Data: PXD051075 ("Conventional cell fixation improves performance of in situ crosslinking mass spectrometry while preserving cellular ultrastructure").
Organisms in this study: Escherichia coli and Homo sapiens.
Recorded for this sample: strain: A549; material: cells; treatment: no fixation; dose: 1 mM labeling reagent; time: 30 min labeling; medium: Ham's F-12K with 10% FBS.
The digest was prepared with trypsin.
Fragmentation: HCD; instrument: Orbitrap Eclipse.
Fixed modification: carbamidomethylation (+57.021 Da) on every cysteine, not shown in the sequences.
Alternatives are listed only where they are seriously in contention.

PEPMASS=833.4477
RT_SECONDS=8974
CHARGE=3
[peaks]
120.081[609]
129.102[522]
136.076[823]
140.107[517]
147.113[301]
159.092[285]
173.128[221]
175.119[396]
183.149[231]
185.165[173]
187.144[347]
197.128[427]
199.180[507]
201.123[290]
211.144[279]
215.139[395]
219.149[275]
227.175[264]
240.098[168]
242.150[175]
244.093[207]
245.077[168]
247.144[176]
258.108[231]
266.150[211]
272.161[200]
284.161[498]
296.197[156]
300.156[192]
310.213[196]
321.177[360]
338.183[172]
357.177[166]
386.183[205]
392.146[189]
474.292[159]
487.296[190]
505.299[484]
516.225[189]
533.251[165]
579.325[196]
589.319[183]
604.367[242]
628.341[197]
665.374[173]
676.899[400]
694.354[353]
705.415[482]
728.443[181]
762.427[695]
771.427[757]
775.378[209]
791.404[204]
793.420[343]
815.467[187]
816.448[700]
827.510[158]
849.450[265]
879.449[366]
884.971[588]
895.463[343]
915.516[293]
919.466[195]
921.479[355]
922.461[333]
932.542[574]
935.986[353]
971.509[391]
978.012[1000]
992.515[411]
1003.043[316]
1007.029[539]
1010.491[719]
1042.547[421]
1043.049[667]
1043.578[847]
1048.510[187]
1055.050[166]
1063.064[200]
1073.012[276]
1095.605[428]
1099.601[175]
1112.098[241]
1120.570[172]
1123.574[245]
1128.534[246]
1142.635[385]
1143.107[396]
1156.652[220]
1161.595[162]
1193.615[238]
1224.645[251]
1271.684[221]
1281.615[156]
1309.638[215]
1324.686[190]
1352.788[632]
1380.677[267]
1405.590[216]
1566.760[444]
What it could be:
1. LTSLAAALDENKDGK(+56.03)VNIDDLVK (highly likely, 90%)
Molecular formula: C108H184N28O39 | Bond coverage: 13 of 22 | From protein: Mitochondrial proton/calcium exchanger protein (LETM1, O95202) | Location: 668-690 | Taxon: Homo sapiens | Stretches of unproven order: L1-T2, S3-L4, D9-K12, G14-K15, N17-I18, D20-V22
Fragment assignments:
y_1	147.11
y_4	474.29
y_5	589.32
y_7	816.45
y_8	915.52
y_10	1156.65
y_11	1271.68
y_15^2	879.45
y_16^2	935.99
y_17^2	971.51
y_18^2	1007.03
y_19^2	1042.55
b_2	215.14
y_1-18	129.10
b_2-18	197.13
b_3-18	284.16
b_13-18	1324.69
a_2	187.14
y_19^2 13C	1043.05